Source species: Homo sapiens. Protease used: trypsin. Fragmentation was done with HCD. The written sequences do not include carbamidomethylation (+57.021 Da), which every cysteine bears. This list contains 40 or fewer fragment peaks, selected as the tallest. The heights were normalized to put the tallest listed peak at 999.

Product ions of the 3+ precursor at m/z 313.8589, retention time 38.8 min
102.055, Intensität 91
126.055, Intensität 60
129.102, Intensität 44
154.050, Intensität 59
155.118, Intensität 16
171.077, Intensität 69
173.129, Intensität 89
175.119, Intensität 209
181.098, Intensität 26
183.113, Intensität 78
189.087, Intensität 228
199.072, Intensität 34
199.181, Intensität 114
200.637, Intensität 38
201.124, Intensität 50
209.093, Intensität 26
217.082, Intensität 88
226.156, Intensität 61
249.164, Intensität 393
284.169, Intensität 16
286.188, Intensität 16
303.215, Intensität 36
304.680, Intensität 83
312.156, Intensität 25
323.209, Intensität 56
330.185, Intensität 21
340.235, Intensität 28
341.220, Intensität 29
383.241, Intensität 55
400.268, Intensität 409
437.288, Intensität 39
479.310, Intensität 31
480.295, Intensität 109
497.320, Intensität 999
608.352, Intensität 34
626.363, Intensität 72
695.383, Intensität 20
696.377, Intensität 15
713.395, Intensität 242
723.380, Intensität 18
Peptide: ILSEPPKR [very high, 99%]
Molecular formula: C42H74N12O12 | Calculated mass: 938.5549 Da | Mass error: -0.0 ppm | Explained intensity: 88% | Bond coverage: 6 of 7 | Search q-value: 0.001 | Source protein: NAD-dependent protein deacetylase sirtuin-1 (SIRT1, Q96EB6) | Protein's organism: Homo sapiens | Precursor neutral mass: 938.555 Da | Termini: one end was not made by the enzyme | Order not fixed by the main ion series: none
Annotated peaks:
  175.119 y1
  303.215 y2
  400.268 y3
  200.637 y3++
  497.320 y4
  249.164 y4++
  626.363 y5
  713.395 y6
  286.188 y2-NH3
  383.241 y3-NH3
  479.310 y4-H2O
  480.295 y4-NH3
  608.352 y5-H2O
  304.680 y5-H2O++
  695.383 y6-H2O
  199.181 a2
  173.129 internal-LS-CO
  183.113 internal-LS-H2O
  189.087 internal-SE-CO
  199.072 internal-SE-H2O
  201.124 internal-LS
  217.082 internal-SE
  226.156 internal-PK
  323.209 internal-PPK
  102.055 imm E